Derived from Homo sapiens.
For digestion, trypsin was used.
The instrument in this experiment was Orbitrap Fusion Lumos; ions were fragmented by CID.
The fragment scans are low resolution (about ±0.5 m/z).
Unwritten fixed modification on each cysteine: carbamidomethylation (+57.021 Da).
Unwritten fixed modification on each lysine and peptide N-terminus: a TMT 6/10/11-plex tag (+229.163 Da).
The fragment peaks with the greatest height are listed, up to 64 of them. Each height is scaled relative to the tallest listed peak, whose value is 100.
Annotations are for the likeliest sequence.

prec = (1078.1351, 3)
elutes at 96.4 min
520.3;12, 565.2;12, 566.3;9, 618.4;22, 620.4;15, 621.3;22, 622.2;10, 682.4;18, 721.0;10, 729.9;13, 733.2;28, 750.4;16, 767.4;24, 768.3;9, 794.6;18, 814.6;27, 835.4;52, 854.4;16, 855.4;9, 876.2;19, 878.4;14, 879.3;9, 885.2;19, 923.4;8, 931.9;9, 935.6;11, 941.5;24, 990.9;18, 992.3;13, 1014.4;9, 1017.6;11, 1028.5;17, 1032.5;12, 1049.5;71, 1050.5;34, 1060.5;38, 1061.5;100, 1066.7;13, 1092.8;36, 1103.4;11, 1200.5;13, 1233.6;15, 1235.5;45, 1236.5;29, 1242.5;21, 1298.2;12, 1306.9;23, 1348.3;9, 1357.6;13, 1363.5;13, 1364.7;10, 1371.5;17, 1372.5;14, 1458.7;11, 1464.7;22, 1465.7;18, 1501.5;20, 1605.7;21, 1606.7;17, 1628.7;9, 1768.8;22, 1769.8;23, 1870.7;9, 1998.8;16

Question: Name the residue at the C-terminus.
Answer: R, arginine.

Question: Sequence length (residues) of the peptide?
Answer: The peptide is 28 residues long.

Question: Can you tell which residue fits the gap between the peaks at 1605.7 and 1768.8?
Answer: With a residue mass of 163.1, tyrosine (Y) matches the gap of 163.1.

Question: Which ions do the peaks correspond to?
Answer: y5 520.3, y11++ 618.4, b4 620.4, y6 621.3, y6 isotope 622.2, y12++ 682.4, y7 750.4, b5 767.4, b5 isotope 768.3, b14-H2O++ 794.6, y14++ 814.6, b6 854.4, b6 isotope 855.4, y8 878.4, y8 isotope 879.3, b15++ 885.2, b7-H2O 923.4, b16++ 935.6, b7 941.5, y9 992.3, b8 1028.5, y10-NH3 1032.5, y10 1049.5, y10 isotope 1050.5, b18++ 1092.8, y20++ 1103.4, b10 1200.5, y11 1235.5, y11 isotope 1236.5, y24++ or b22++ 1306.9, b23-H2O++ 1348.3, b23++ 1357.6, y12 1363.5, b12 1371.5, b12 isotope 1372.5, b13 or y27++ 1458.7, y13 1464.7, y13 isotope 1465.7, b26++ 1501.5, b14 1605.7, b14 isotope 1606.7, b15 1768.8, b15 isotope 1769.8

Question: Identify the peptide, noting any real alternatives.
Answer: SSTDFSSSGDGNSFYTQWGNQETSNSGR 99%